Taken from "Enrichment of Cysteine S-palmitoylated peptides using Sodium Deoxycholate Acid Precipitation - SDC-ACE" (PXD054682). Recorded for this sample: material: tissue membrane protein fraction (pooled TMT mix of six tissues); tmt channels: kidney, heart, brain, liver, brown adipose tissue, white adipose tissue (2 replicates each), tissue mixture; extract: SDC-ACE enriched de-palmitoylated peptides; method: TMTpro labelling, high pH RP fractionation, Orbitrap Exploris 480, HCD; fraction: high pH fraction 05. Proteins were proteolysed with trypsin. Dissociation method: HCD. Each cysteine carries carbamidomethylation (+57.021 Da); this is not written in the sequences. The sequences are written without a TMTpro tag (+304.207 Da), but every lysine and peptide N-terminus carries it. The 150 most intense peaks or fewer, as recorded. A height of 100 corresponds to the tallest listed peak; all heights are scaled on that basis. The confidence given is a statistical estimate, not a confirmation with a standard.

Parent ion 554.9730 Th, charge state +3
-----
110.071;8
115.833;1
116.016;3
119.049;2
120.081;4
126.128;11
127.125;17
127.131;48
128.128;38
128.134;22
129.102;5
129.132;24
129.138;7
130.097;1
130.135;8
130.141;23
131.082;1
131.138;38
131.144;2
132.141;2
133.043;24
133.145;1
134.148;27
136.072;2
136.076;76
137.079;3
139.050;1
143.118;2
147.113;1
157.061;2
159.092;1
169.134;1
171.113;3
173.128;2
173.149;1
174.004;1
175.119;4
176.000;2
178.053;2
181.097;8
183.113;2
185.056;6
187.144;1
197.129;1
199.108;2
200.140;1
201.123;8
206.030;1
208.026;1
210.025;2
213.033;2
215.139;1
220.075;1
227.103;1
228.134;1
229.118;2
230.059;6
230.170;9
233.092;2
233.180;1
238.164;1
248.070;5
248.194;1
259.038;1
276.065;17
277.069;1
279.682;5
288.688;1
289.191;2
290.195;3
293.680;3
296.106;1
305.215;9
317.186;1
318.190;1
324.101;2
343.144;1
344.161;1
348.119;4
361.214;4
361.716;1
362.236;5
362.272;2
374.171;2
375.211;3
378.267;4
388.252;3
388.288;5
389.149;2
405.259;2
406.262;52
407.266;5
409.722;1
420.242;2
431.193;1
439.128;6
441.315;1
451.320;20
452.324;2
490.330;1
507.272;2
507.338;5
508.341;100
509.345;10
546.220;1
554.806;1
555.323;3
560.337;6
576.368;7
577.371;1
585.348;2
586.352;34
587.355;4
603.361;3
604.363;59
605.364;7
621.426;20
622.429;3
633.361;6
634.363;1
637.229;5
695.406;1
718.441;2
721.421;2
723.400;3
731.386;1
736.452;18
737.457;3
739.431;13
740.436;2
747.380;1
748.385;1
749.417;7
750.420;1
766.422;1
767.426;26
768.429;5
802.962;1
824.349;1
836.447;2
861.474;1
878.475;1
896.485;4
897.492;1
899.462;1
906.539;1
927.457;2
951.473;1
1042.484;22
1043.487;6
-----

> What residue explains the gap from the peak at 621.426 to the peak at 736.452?
The gap comes to 115.026. The residue that fits is aspartate (D), residue mass 115.027.

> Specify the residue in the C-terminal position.
Lysine (K).

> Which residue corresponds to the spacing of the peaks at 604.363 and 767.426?
A difference of 163.063 is observed; it matches tyrosine (Y), residue mass 163.063.

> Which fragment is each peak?
y2 at 508.341 | imm. Y at 136.076 | b3 at 604.363 | b1 at 406.262 | reporter at 127.131 | reporter at 131.138 | reporter at 128.128 | b3-18 at 586.352 | reporter at 134.148 | b4 at 767.426 | imm. C(cam) at 133.043 | reporter at 129.132 | reporter at 130.141 | b6 at 1042.484 | reporter at 128.134 | y1 at 451.320 | y3 at 621.426 | y4 at 736.452 | reporter at 127.125 | internal CD at 276.065 | a4 at 739.431 | reporter at 126.128 | y2+i at 509.345 | whole tag at 305.215 | internal DL-28 at 201.123 | reporter at 130.135 | internal PT-18 at 181.097 | b3+i at 605.364 | a3 at 576.368 | reporter at 129.138 | b4-18 at 749.417 | b6+i at 1043.487 | internal YCD at 439.128 | internal PTYCD at 637.229 | internal CD-28 at 248.070 | b4+i at 768.429 | b1+i at 407.266 | b3-18+i at 587.355 | a1 at 378.267 | y5 at 896.485 | imm. Y+i at 137.079 | internal LG at 171.113 | y4+i at 737.457 | y3+i at 622.429 | a4+i at 740.436 | internal YC at 324.101 | internal PT at 199.108 | internal CDL at 389.149 | y4-18 at 718.441 | y1+i at 452.324 | reporter at 131.144 | reporter at 132.141 | b5 at 927.457 | internal LG-28 at 143.118 | internal DL at 229.118 | reporter at 133.145 | a5 at 899.462 | y2-18 at 490.330 | b4-18+i at 750.420 | y5-18 at 878.475 | internal CD+i at 277.069 | a3+i at 577.371 | internal YC-28 at 296.106 | y5+i at 897.492

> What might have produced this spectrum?
TPTYCDLGK
Confidence: confident

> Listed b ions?
b1, b3, b4, b5 and b6.

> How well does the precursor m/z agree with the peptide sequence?
Calculation gives m/z 554.9721, hence an error of +1.7 ppm.